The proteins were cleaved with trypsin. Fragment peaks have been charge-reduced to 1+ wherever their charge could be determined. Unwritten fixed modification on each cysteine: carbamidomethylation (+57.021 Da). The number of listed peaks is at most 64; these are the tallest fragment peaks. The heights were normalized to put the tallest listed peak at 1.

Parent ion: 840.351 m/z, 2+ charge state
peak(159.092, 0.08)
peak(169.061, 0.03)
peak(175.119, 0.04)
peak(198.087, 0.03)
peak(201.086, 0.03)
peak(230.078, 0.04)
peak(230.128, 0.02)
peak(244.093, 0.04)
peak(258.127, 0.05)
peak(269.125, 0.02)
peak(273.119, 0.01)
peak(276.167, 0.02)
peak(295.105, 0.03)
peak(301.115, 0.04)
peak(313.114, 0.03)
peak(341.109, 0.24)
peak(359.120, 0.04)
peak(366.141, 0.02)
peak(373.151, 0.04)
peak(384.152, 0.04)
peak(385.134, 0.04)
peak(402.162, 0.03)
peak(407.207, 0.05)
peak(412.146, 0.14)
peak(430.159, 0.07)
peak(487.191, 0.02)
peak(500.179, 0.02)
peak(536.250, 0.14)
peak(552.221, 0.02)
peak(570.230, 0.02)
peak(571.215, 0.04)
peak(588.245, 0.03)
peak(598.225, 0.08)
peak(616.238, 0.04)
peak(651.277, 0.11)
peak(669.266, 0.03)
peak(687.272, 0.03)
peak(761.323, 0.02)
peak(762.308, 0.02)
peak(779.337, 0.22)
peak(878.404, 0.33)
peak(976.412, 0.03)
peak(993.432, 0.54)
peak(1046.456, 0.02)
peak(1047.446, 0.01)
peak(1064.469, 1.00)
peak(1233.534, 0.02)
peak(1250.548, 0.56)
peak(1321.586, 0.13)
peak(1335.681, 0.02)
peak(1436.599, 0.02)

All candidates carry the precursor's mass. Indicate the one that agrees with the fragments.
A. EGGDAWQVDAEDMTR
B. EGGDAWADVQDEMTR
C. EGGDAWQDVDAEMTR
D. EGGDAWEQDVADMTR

B; EGGDAWADVQDEMTR. The b and y ions that match come to 12 for A, 17 for B, 12 for C and 11 for D.

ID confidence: 0.99
Peak annotations:
| m/z | ion |
|---|---|
| 159.09 | imm. W |
| 169.06 | b2-H2O |
| 175.12 | y1 |
| 230.08 | internal GGD |
| 244.09 | b3 |
| 276.17 | y2 |
| 301.12 | internal GGDA |
| 341.11 | b4-H2O |
| 359.12 | b4 |
| 373.15 | internal DAW |
| 402.16 | a5 |
| 407.21 | y3 |
| 412.15 | b5-H2O |
| 430.16 | b5 |
| 536.25 | y4 |
| 588.25 | a6 |
| 598.23 | b6-H2O |
| 616.24 | b6 |
| 651.28 | y5 |
| 669.27 | b7-H2O |
| 687.27 | b7 |
| 761.32 | y6-H2O |
| 762.31 | y6-NH3 |
| 779.34 | y6 |
| 878.40 | y7 |
| 976.41 | y8-NH3 |
| 993.43 | y8 |
| 1046.46 | y9-H2O |
| 1047.45 | y9-NH3 |
| 1064.47 | y9 |
| 1250.55 | y10 |
| 1321.59 | y11 |
| 1436.60 | y12 |